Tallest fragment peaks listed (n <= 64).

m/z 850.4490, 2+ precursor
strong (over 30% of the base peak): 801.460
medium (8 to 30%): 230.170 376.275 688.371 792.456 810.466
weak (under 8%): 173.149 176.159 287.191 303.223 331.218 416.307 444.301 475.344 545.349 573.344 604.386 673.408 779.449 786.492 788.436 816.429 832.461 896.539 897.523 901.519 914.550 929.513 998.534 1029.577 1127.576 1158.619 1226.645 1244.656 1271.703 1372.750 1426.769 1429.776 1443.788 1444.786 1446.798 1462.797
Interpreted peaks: 230.170 = intact tag, 303.223 = a_1, 331.218 = b_1, 376.275 = y_1, 416.307 = a_2, 444.301 = b_2, 475.344 = y_2, 545.349 = a_3, 573.344 = b_3, 604.386 = y_3, 673.408 = y_4-H3PO4, 688.371 = b_4, 786.492 = y_5-H3PO4, 788.436 = a_5, 801.460 = precursor-H3PO4++, 816.429 = b_5, 901.519 = a_6, 914.550 = y_6-H3PO4, 929.513 = b_6, 998.534 = b_7-H3PO4, 1029.577 = y_7-H3PO4, 1158.619 = y_8-H3PO4, 1226.645 = b_9-H3PO4, 1271.703 = y_9-H3PO4
Proposed peptides:
* [TMT6plex]-TLEDQLS[Phospho]EVK[TMT6plex] (confidence 0.99)
Modified residues: a TMT 6/10/11-plex tag on the N-terminus, phosphorylation on S7 and a TMT 6/10/11-plex tag on K10 | Molecular formula: C65[13C]8H125N14[15N]2O27P | Calculated mass: 1698.8847 Da | Error: -0.7 ppm | Source protein: Myosin-4 (Myh4, Q5SX39) | Position in protein: 1255-1264 | Organism: Mus musculus | Measured neutral mass: 1698.883 Da | Stretches of unproven order: none

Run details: Source species: Mus musculus. The sample: strain: C57BL/6J; material: quadriceps muscle; extract: TiO2 phosphopeptide enrichment (acetyl-lysine flow-through); sex: female; mixed groups: young, aged, aged + Corylin, pooled reference. The protease used was trypsin. MS instrument: Orbitrap Fusion Lumos.